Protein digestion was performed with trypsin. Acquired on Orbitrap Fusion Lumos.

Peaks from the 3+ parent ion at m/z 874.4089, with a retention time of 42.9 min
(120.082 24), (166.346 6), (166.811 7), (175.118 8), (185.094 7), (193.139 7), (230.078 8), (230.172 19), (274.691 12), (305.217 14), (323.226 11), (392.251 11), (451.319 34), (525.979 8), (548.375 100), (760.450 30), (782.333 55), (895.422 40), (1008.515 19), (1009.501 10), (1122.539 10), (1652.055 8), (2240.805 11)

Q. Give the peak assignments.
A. 451.319 (y1 +K[TMTpro]) | 548.375 (y2 +P) | 274.691 (y2^2) | 760.450 (y4 +PD) | 392.251 (b1 +[TMTpro]-S) | 782.333 (b4 +C[Carbamidomethyl]DD) | 895.422 (b5 +L) | 1008.515 (b6 +L) | 1122.539 (b7 +N) | 230.078 (int. ND) | 120.082 (imm(F)) | 305.217 (whole tag)

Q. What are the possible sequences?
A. [TMTpro]-SC[Carbamidomethyl]DDLLNDDC[Carbamidomethyl]DSFPDPK[TMTpro]
Confidence in the match: confident, 99%

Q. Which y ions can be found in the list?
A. y1, y2 and y4.